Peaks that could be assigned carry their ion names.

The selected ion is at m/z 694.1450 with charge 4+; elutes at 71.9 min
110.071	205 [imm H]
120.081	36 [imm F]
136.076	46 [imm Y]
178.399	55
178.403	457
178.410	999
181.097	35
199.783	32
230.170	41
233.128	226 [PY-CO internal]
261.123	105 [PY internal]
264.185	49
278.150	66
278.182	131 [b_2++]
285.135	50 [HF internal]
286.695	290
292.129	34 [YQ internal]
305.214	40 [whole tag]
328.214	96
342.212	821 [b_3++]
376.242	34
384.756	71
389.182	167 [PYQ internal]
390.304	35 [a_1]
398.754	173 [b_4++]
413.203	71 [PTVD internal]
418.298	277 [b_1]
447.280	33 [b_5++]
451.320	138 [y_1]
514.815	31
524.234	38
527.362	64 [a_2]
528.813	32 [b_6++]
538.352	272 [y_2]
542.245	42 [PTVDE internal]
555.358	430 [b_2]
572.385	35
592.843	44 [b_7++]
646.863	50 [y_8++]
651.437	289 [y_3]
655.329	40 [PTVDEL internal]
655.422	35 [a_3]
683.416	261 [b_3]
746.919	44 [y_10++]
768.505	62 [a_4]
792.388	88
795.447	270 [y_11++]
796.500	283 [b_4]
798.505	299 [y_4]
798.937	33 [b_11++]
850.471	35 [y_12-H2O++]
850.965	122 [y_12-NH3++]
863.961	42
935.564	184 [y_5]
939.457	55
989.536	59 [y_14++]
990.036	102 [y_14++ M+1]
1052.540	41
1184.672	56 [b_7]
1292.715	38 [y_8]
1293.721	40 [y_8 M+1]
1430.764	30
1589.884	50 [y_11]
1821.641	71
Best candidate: (tmtpro)-LHQLPYQPTVDELHFLSK(tmtpro) - 99%
PTMs: a TMTpro tag on the N-terminus and a TMTpro tag on K18
Molecular formula: C117[13C]14H203N27[15N]4O34
Intensity explained: 69%
Bond coverage: 15 of 17
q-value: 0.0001
Source protein: Microtubule-associated serine/threonine-protein kinase 1 (MAST1, Q9Y2H9)
Position in protein: 118-135
Neutral mass: 2772.551 Da
Residues the ladder does not order: T9-V10, E12-L13

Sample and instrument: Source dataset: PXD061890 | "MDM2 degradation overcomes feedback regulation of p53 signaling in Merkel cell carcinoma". Sample source (organism): Homo sapiens. Peptides were produced with trypsin as the protease. Setup: Orbitrap Fusion Lumos, HCD.